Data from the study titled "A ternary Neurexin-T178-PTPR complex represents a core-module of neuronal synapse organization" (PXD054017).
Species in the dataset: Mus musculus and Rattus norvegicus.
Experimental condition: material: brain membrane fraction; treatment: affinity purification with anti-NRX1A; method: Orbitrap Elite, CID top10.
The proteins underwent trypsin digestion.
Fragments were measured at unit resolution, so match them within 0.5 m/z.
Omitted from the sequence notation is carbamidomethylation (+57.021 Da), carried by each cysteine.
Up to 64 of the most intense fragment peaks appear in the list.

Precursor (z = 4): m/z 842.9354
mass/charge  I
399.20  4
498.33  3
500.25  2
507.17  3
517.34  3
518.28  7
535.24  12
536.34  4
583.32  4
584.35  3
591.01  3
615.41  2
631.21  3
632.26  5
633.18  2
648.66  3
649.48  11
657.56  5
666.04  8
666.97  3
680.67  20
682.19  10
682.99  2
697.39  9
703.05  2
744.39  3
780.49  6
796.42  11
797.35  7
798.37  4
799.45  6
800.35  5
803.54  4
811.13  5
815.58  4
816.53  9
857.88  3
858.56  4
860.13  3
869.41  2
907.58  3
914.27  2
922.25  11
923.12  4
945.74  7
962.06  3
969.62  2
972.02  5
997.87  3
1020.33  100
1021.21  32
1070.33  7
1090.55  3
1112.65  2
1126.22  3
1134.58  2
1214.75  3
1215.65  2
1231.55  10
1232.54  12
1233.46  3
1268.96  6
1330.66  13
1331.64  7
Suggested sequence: TNVGYNPSPGDEVPVQGVAITFEPKDFLHIK
Match probability: 0.90
Formula: C154H234N38O47
Theoretical neutral mass: 3367.7089 Da
Mass error: +1.1 ppm
Bonds covered: 7 of 30
Measured neutral mass: 3367.712 Da
Annotation: 517.34 is b5-H2O; 518.28 is b5-NH3; 535.24 is b5; 536.34 is b5 M+1; 649.48 is b6; 657.56 is y5; 666.04 is b13(2+); 680.67 is y18(3+); 816.53 is b8-NH3; 922.25 is y16(2+); 1020.33 is y18(2+); 1231.55 is b12; 1268.96 is y23(2+); 1330.66 is b13; 1331.64 is b13 M+1